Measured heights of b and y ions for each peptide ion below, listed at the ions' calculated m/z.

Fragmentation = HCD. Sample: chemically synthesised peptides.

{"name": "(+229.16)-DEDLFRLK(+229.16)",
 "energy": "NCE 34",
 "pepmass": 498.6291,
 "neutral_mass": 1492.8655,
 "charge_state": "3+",
 "peaks": [[453.3103, 100, "y5++"], [589.2667, 71, "b3"], [489.3598, 31, "y2"], [376.2757, 26, "y1"], [702.3508, 20, "b4"], [503.2638, 13, "b6++"], [575.3451, 13, "y7++"], [345.1971, 11, "b1"], [474.2397, 9, "b2"], [510.8238, 9, "y6++"], [396.7683, 4, "y4++"], [323.2341, 3, "y3++"], [849.4192, 3, "b5"], [559.8058, 2, "b7++"]]}

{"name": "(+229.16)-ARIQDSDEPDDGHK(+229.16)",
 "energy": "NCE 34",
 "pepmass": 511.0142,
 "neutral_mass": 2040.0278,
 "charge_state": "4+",
 "peaks": [[376.2757, 100, "y1"], [508.2721, 93, "b7++"], [572.7935, 90, "b8++"], [257.1710, 87, "y2++"], [285.6817, 87, "y3++"], [343.1952, 81, "y4++"], [678.8333, 64, "b10++"], [736.3467, 54, "b11++"], [449.2350, 43, "y6++"], [764.8575, 38, "b12++"], [407.2426, 30, "b5++"], [513.3347, 16, "y2"], [555.9271, 13, "b13+++"], [570.3561, 10, "y3"], [513.7563, 8, "y7++"], [614.7858, 7, "y9++"], [685.3831, 5, "y4"], [672.2993, 4, "y10++"], [229.1579, 3, "b2++"], [450.7587, 3, "b6++"], [571.2698, 3, "y8++"], [800.4100, 3, "y5"], [349.7292, 2, "b4++"], [400.7086, 2, "y5++"], [621.3198, 2, "b9++"], [1144.5796, 2, "b8"], [457.3084, 1, "b2"], [813.4780, 1, "b5"], [897.4628, 1, "y6"], [1015.5370, 1, "b7"]]}

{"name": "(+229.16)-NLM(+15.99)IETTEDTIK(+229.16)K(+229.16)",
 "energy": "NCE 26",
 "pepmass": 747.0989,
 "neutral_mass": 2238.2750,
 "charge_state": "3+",
 "peaks": [[474.3363, 100, "y4++"], [531.8498, 21, "y5++"], [1292.6241, 19, "b9"], [697.4188, 18, "y8++"], [376.2757, 14, "y1"], [891.9998, 13, "y11++"], [457.2972, 11, "b2"], [818.4821, 11, "y10++"], [344.2131, 9, "b1"], [761.9401, 9, "y9++"], [932.5106, 9, "b12++"], [717.4167, 8, "b4"], [733.5336, 8, "y2"], [604.3326, 7, "b3"], [846.4592, 7, "b5"], [948.5418, 7, "y12++"], [423.8125, 6, "y3++"], [646.8950, 5, "y7++"], [1177.5972, 5, "b8"], [367.2704, 3, "y2++"], [596.3711, 3, "y6++"], [846.6177, 3, "y3"]]}

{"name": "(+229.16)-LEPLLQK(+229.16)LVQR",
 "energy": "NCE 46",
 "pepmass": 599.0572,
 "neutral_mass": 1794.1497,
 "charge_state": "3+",
 "peaks": [[472.2969, 100, "b2"], [175.1190, 56, "y1"], [343.2543, 51, "b1"], [682.4337, 49, "b4"], [662.4373, 28, "y9++"], [569.3496, 24, "b3"], [640.9208, 21, "b7++"], [795.5178, 20, "b5"], [515.3300, 15, "y4"], [923.5764, 15, "b6"], [303.1775, 12, "y2"], [1323.8674, 12, "y9"], [402.2459, 11, "y3"], [557.3689, 8, "y7++"], [1000.6465, 8, "y6"], [1113.7306, 8, "y7"], [697.4628, 7, "b8++"], [726.9586, 6, "y10++"], [872.5879, 6, "y5"], [1226.8146, 4, "y8"], [500.8269, 3, "y6++"], [613.9109, 3, "y8++"], [811.0263, 3, "b10++"], [436.7976, 2, "y5++"], [1452.9099, 2, "y10"]]}

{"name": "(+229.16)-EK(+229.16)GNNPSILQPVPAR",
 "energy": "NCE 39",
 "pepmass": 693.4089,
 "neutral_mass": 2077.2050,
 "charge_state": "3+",
 "peaks": [[501.2926, 100, "b5++"], [539.3300, 73, "y5"], [593.3350, 68, "b7++"], [175.1190, 60, "y1"], [343.2088, 51, "y3"], [444.2712, 37, "b4++"], [780.4727, 29, "y7"], [549.8190, 25, "b6++"], [1001.5780, 21, "b5"], [1077.6415, 21, "y10"], [359.2128, 19, "b1"], [649.8771, 16, "b8++"], [667.3886, 12, "y6"], [887.5351, 12, "b4"], [893.5567, 12, "y8"], [980.5887, 10, "y9"], [442.2773, 8, "y4"], [706.4191, 7, "b9++"], [358.7390, 5, "b2++"], [387.2497, 5, "b3++"], [716.4707, 5, "b2"], [1185.6628, 5, "b7"], [246.1561, 4, "y2"], [770.4484, 4, "b10++"], [1191.6844, 4, "y11"], [773.4922, 3, "b3"], [1362.7488, 3, "y13"], [952.5539, 2, "b14++"], [1098.6307, 2, "b6"], [1298.7468, 1, "b8"], [1305.7274, 1, "y12"]]}

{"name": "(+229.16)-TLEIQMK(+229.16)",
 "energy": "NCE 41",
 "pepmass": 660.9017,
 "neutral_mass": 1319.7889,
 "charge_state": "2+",
 "peaks": [[573.3445, 100, "b3"], [331.2179, 51, "b1"], [376.2757, 47, "y1"], [507.3162, 32, "y2"], [444.3019, 28, "b2"], [686.4286, 27, "b4"], [635.3748, 25, "y3"], [814.4872, 22, "b5"], [748.4589, 18, "y4"], [877.5015, 10, "y5"], [990.5855, 10, "y6"], [945.5276, 4, "b6"]]}

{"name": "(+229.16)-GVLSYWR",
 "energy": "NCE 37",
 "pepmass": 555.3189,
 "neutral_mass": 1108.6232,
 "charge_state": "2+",
 "peaks": [[175.1190, 100, "y1"], [586.3762, 84, "b4"], [749.4395, 56, "b5"], [499.3441, 28, "b3"], [386.2601, 27, "b2"], [935.5188, 17, "b6"], [724.3777, 16, "y5"], [287.1917, 14, "b1"], [611.2936, 10, "y4"], [823.4461, 10, "y6"], [361.1983, 8, "y2"], [524.2616, 4, "y3"]]}

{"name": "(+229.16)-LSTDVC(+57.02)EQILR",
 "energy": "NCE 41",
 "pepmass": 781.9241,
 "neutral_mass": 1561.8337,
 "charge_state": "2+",
 "peaks": [[646.3609, 100, "b4"], [175.1190, 65, "y1"], [917.4873, 44, "y7"], [745.4293, 37, "b5"], [343.2543, 30, "b1"], [529.3456, 24, "y4"], [1034.5026, 18, "b7"], [905.4600, 17, "b6"], [430.2863, 14, "b2"], [1220.5940, 14, "y10"], [288.2030, 11, "y2"], [1162.5612, 11, "b8"], [531.3340, 8, "b3"], [401.2871, 7, "y3"], [658.3882, 7, "y5"], [818.4189, 7, "y6"], [1032.5143, 5, "y8"], [1133.5619, 5, "y9"], [1275.6453, 1, "b9"]]}

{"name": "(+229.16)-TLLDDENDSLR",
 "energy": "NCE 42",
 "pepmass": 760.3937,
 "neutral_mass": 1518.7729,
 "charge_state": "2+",
 "peaks": [[375.2350, 100, "y3"], [175.1190, 91, "y1"], [331.2179, 58, "b1"], [444.3019, 39, "b2"], [733.3475, 24, "y6"], [787.4399, 23, "b5"], [672.4130, 22, "b4"], [557.3860, 17, "b3"], [848.3745, 16, "y7"], [288.2030, 13, "y2"], [604.3049, 12, "y5"], [916.4825, 8, "b6"], [490.2620, 6, "y4"], [1145.5524, 5, "b8"], [963.4014, 4, "y8"], [1076.4855, 4, "y9"], [1189.5696, 3, "y10"], [1030.5254, 2, "b7"]]}

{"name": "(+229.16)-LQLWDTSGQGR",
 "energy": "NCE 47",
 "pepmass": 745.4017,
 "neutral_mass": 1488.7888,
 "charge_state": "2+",
 "peaks": [[471.3128, 100, "b2"], [343.2543, 73, "b1"], [605.3002, 65, "y6"], [175.1190, 39, "y1"], [584.3969, 34, "b3"], [885.5032, 17, "b5"], [504.2525, 15, "y5"], [232.1404, 13, "y2"], [417.2205, 12, "y4"], [720.3271, 8, "y7"], [906.4064, 7, "y8"], [360.1990, 6, "y3"], [770.4763, 5, "b4"], [1019.4905, 3, "y9"], [986.5508, 2, "b6"]]}

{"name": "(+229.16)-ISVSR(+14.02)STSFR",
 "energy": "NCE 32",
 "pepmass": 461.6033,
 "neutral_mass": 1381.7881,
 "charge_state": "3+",
 "peaks": [[531.3113, 100, "b8++"], [604.8455, 82, "b9++"], [175.1190, 76, "y1"], [597.2991, 61, "y5"], [430.2863, 41, "b2"], [520.7778, 35, "y9++"], [529.3547, 32, "b3"], [510.2671, 28, "y4"], [616.3867, 28, "b4"], [393.7554, 22, "b5++"], [409.2194, 20, "y3"], [487.7953, 15, "b7++"], [343.2543, 14, "b1"], [322.1874, 7, "y2"]]}

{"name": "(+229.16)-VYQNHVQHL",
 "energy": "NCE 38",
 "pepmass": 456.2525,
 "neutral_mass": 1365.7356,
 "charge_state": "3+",
 "peaks": [[436.2348, 100, "b5++"], [734.4034, 91, "b4"], [329.2386, 79, "b1"], [269.1608, 63, "y2"], [492.3019, 59, "b2"], [620.3605, 55, "b3"], [485.7690, 30, "b6++"], [549.7983, 22, "b7++"], [132.1019, 21, "y1"], [871.4623, 16, "b5"], [496.2878, 12, "y4"], [317.1770, 9, "y5++"], [397.2194, 8, "y3"], [633.3467, 6, "y5"], [970.5308, 6, "b6"], [1098.5894, 3, "b7"], [519.7594, 2, "y8++"], [747.3896, 2, "y6"], [374.1985, 1, "y6++"]]}

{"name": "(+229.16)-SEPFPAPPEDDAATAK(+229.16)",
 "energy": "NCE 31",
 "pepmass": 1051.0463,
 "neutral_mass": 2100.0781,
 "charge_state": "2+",
 "peaks": [[1243.6367, 100, "y10"], [858.4559, 96, "b6"], [446.2448, 90, "b2"], [690.3660, 62, "b4"], [1411.7267, 59, "y12"], [622.3220, 35, "y10++"], [1655.8478, 29, "y14"], [805.4617, 27, "y6"], [376.2757, 25, "y1"], [828.4276, 17, "y14++"], [548.3605, 15, "y3"], [447.3128, 14, "y2"], [1146.5840, 14, "y9"], [317.2022, 13, "b1"], [706.3669, 12, "y12++"], [543.2976, 11, "b3"], [619.3976, 10, "y4"], [1296.6310, 10, "b10"], [1314.6738, 8, "y11"], [920.4886, 7, "y7"], [787.4188, 6, "b5"], [1725.8169, 5, "b15"], [779.9012, 4, "y13++"], [955.5087, 4, "b7"], [1181.6040, 4, "b9"], [1553.7322, 4, "b13"], [1049.5312, 2, "y8"], [1558.7950, 2, "y13"], [1654.7798, 2, "b14"], [1482.6949, 1, "b12"]]}